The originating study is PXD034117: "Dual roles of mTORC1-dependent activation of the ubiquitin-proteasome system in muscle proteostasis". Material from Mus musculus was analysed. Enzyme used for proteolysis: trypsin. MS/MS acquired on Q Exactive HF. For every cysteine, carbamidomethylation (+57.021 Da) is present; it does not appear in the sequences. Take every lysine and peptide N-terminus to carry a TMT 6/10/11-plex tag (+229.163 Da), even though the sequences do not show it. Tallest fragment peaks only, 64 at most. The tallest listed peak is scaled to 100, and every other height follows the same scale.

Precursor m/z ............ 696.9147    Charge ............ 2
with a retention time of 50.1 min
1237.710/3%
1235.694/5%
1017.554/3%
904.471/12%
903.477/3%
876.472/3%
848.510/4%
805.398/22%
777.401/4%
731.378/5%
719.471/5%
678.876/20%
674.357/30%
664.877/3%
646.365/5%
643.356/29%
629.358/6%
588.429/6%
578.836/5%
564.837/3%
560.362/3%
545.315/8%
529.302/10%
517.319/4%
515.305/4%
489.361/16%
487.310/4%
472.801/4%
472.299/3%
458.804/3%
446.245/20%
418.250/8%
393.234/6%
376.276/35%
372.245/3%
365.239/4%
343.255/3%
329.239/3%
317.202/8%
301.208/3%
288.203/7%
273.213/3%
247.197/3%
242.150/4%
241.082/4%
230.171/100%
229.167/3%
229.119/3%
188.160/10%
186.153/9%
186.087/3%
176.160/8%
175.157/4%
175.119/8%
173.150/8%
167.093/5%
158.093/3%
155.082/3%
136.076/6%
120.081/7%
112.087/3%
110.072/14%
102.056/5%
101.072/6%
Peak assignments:
y(1): 376.276
y(2): 489.361
y(3): 588.429
y(4): 719.471
y(5): 848.510
b(1): 317.202
b(2): 446.245
b(3): 545.315
b(4): 674.357
b(5): 805.398
b(6): 904.471
b(7): 1017.554
a(2): 418.250
a(3): 517.319
a(4): 646.365
a(5): 777.401
a(6): 876.472
immonium E: 102.056
tag ion: 230.171
Peptide: SEVEMVIK (prob. 99%)
PTMs: only the fixed ones
Elemental formula: C56[13C]8H111N11[15N]2O18S
Precursor error: +3.5 ppm
Share of listed intensity explained: 53%
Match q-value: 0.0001
Source protein: Dystrophin (Dmd, P11531)
Protein positions: 1519-1526
Organism: Mus musculus
Precursor neutral mass: 1391.815 Da